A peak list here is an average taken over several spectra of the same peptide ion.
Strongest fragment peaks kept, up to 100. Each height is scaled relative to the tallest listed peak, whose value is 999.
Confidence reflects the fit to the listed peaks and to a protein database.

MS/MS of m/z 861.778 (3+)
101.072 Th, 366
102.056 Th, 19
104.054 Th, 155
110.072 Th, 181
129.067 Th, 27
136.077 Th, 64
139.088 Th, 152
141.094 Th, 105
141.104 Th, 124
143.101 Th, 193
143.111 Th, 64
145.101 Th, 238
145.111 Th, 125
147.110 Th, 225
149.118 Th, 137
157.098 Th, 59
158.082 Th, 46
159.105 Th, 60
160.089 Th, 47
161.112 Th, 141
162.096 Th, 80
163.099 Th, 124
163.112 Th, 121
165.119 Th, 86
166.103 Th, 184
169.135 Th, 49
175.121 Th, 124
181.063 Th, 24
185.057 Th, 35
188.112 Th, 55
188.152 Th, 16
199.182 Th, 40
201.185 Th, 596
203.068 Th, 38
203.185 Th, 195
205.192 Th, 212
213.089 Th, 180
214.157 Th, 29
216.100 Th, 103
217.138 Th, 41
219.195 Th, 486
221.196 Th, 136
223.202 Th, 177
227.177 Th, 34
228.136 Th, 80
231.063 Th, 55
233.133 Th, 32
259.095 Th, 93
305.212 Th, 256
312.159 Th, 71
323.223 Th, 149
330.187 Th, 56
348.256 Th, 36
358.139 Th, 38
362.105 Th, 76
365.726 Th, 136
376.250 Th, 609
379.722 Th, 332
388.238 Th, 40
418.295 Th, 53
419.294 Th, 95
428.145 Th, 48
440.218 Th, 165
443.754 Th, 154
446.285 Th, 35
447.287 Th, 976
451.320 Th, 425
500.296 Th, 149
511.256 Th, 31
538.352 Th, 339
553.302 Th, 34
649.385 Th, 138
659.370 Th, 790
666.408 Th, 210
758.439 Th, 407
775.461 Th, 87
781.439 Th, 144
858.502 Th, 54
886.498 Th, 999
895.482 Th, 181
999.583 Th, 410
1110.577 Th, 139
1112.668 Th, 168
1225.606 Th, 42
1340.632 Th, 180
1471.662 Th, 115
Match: [iTRAQ8plex]-AAPDVQLLMN[Deamidated]DSQNDQSK[iTRAQ8plex] 99%
Calculated monoisotopic mass: 2582.3108 Da
Intensity explained: 57%
Cleavages seen: 15 of 17
Protein match: D-galactose/methyl-galactoside binding periplasmic protein MglB (mglB, P0AEE5)
Protein's organism: Escherichia coli
Order taken from the database: P3-D4, S12-Q13
Assignments:
451.320	y1
538.352	y2
666.408	y3
781.439	y4
895.482	y5
1110.577	y7
1225.606	y8
1340.632	y9
1471.662	y10
376.250	b1
447.287	b2
659.370	b4
758.439	b5
886.498	b6
999.583	b7
1112.668	b8
649.385	y3-NH3
348.256	a1
419.294	a2
858.502	a6
185.057	DS-H2O internal
199.182	LL-CO internal
203.068	DS internal
213.089	PD internal
216.100	SQ internal
227.177	LL internal
228.136	VQ internal
231.063	N[Deamidated]D internal
312.159	PDV internal
358.139	QND internal
362.105	MN[Deamidated]D internal
440.218	PDVQ internal
553.302	PDVQL internal
101.072	immonium Q
104.054	immonium M
305.212	intact tag

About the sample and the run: organism=Escherichia coli. These are HCD spectra.